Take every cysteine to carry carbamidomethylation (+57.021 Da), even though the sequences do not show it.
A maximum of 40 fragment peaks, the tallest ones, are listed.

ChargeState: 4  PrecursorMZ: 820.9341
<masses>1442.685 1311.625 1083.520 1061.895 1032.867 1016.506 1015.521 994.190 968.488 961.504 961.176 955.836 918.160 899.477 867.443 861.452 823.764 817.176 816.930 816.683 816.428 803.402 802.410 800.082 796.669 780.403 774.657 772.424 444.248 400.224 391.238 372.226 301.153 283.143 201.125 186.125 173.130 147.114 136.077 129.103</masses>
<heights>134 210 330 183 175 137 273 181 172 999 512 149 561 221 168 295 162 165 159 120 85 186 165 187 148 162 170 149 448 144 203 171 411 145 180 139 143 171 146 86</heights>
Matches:
1. VSNVEGILAHSERPLSAPASHLNEAGSLPAEK (prob. 90%)
Modified residues: none
Molecular formula: C141H230N42O48
Precursor mass error: +6.9 ppm
Protein: Copper-transporting ATPase 2 (ATP7B, P35670)
Residues: 1106-1137
Precursor neutral mass: 3279.707 Da
Assignments:
y1-H2O	129.103
y1	147.114
internal-LS-CO	173.130
internal-LS	201.125
b3-H2O	283.143
b3	301.153
a4	372.226
b4	400.224
y4	444.248
y8	772.424
y23+++	800.082
prec-H2O++++	816.428
prec-NH3++++	816.683
prec-NH3++++ M+1	816.930
prec-NH3++++ M+2	817.176
y24+++	823.764
y25+++	861.452
y27+++	918.160
y28+++	961.176
y28+++ M+1	961.504
y29+++	994.190
y10	1015.521

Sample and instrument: Organism(s): Homo sapiens. Protease used: trypsin. Ion dissociation was performed by HCD.